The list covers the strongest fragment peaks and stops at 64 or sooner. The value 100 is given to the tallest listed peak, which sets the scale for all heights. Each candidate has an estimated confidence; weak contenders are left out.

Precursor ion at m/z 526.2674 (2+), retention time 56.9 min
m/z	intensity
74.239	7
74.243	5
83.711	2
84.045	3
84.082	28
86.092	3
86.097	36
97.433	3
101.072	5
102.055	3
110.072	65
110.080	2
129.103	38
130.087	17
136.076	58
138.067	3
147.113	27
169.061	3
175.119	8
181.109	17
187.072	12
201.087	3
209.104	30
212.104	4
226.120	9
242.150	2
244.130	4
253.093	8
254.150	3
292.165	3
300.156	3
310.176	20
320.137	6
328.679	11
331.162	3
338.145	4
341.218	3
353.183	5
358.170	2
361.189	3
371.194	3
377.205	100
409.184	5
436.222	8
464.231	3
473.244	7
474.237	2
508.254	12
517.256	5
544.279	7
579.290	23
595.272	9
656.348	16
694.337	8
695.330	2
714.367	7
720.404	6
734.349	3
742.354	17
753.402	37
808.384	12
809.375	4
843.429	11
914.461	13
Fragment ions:
y1 +K	147.113
y2 +Y	310.176
y3 +Y	473.244
y4 +A	544.279
y7 +EAV	843.429
y8 +A	914.461
b2 +HA	209.104
b3 +E	338.145
b4 +A	409.184
b5 +V	508.254
b6 +A	579.290
b7 +Y	742.354
y1-H2O	129.103
y1-NH3	130.087
y2-H2O	292.165
b3-H2O	320.137
a2	181.109
precursor-H2O 2+	517.256
AE internal	201.087
AVA internal	242.150
EAV internal	300.156
AEAV internal	371.194
immonium E-H2O	84.045
immonium K-NH3	84.082
immonium E	102.055
immonium H	110.072
immonium Y	136.076
Peptide: HAEAVAYYK (confidence 0.99)
Modifications: none | Precursor mass error: +6.5 ppm | Bonds covered: 8 of 8 | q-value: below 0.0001 | Protein match: Small glutamine-rich tetratricopeptide repeat-containing protein alpha (Sgta, Q8BJU0)

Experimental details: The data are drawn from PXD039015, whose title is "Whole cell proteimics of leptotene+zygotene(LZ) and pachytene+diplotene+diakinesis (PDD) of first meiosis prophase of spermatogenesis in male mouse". The sample originates from Mus musculus. Digested with trypsin. Instrument and fragmentation method: Q Exactive Plus, HCD.